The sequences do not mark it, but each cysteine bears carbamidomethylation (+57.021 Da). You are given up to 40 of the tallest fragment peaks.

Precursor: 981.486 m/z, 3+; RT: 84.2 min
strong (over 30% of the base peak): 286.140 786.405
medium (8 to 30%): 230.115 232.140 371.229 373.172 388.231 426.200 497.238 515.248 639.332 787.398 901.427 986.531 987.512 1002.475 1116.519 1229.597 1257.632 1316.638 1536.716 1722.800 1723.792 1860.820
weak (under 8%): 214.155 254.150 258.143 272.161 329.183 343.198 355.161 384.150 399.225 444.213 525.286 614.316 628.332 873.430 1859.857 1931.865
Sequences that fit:
1) IGDISAAVATIAHGEGYSINTDFGGHGVGR: 0.99
PTMs: none; Elemental formula: C127H196N38O43; Calculated monoisotopic mass: 2941.4318 Da; Measured neutral mass: 2941.436 Da
Explained peaks:
ion	m/z
y2 +GR	232.140
y4 +GV	388.231
y5 +H	525.286
y7 +GG	639.332
y8 +F	786.405
y9 +D	901.427
y10 +T	1002.475
y11 +N	1116.519
y12 +I	1229.597
y13 +S	1316.638
y15 +GY	1536.716
y17 +GE	1722.800
y18 +H	1859.857
b3 +IGD	286.140
b4 +I	399.225
b7 +SAA	628.332
a3	258.143
a4	371.229
internal-SAA	230.115
internal-ISA-18	254.150
internal-ISA	272.161
internal-INT	329.183
internal-ISAA	343.198
internal-GDIS	373.172
y17 iso1	1723.792

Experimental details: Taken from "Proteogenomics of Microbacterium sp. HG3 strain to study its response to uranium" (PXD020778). The sample was prepared from Microbacterium sp. enzyme=trypsin. Measurements were performed with Q Exactive HF as the instrument.